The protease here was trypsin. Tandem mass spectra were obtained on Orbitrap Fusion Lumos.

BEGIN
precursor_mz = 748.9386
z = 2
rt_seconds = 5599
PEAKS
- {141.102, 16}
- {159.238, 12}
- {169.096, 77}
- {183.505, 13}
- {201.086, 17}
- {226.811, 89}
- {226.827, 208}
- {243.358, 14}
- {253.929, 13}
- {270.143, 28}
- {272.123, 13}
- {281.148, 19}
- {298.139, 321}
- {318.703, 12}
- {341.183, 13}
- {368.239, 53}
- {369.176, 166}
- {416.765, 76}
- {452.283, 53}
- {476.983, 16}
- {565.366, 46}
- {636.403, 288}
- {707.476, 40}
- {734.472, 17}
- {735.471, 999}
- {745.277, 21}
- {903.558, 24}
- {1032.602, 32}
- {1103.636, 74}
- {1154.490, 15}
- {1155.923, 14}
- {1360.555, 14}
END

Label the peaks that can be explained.
141.102,int(PA-CO)
169.096,int(PA)
201.086,int(AE)
272.123,int(AEA)
281.148,y2
298.139,int(PAE)
369.176,int(PAEA)
452.283,b1
565.366,b2
636.403,b3
707.476,a4
735.471,b4
903.558,b6
1032.602,b7
1103.636,b8

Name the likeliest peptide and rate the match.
{"[TMTpro]-FLAVPAEALVY": 0.99}

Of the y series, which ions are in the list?
y2.

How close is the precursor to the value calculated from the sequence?
m/z calculated: 748.9378. Resulting error: +1.0 ppm.

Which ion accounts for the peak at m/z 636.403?
Ion b3 is the peak at m/z 636.403: the first 3 residues (FLA), charge 1+.